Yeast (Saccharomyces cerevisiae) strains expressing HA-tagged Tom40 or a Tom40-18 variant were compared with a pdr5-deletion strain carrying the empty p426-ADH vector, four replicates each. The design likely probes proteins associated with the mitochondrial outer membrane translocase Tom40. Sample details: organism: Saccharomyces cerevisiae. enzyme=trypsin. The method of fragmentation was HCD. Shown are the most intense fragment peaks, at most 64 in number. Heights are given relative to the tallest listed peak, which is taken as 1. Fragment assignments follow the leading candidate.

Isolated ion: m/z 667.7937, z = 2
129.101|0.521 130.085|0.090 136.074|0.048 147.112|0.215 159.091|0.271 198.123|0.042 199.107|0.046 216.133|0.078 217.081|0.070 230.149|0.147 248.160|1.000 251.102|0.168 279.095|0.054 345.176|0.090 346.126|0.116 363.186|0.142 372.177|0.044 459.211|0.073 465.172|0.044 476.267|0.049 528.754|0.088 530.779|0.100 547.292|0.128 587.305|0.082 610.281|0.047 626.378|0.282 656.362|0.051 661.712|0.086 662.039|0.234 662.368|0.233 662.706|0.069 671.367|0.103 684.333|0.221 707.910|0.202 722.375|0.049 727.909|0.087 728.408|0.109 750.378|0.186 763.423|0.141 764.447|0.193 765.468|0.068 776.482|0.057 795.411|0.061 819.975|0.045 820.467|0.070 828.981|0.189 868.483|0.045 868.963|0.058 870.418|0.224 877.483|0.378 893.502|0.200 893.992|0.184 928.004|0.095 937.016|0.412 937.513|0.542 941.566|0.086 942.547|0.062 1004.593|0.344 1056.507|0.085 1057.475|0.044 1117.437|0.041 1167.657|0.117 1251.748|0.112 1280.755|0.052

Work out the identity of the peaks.
147.112 y1; 684.333 y6; 870.418 y7; 1056.507 y8; 528.754 y8(2+); 610.281 y9(2+); 279.095 b2; 465.172 b3; 1117.437 b8; 129.101 y1-18; 130.085 y1-17; 251.102 a2; 136.074 imm(Y); 159.091 imm(W)

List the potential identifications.
* DYWWHEEAAK	very high

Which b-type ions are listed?
b2, b3 and b8.

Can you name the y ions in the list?
y1, y6, y7, y8 and y9.

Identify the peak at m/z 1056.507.
The peak at m/z 1056.507 comes from y8, that is, the last 8 residues (WWHEEAAK), charge 1+.